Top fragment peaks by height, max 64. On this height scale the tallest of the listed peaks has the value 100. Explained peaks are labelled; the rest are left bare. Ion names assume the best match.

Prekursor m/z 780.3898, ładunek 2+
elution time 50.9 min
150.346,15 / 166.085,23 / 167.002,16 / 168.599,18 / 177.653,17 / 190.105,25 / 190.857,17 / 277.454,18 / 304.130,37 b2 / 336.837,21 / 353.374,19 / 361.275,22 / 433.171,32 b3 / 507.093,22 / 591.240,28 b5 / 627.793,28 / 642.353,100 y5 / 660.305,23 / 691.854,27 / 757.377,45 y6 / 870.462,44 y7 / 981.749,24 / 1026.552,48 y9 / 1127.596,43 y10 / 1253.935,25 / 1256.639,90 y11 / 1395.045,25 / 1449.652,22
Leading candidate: [Carbamidomethyl]-VM[Oxidation]ETGVIDPEIQR - 90%
Modified residues: carbamidomethylation on the N-terminus and oxidation on M2 | Chemical formula: C65H110N18O24S | Calculated mass: 1558.7661 Da | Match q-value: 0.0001 | Organism: Homo sapiens | Observed mass: 1558.765 Da

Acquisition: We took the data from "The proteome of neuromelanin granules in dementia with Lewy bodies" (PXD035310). Species: Homo sapiens. Protease: trypsin. Recorded with HCD fragmentation (instrument: Orbitrap Fusion Lumos).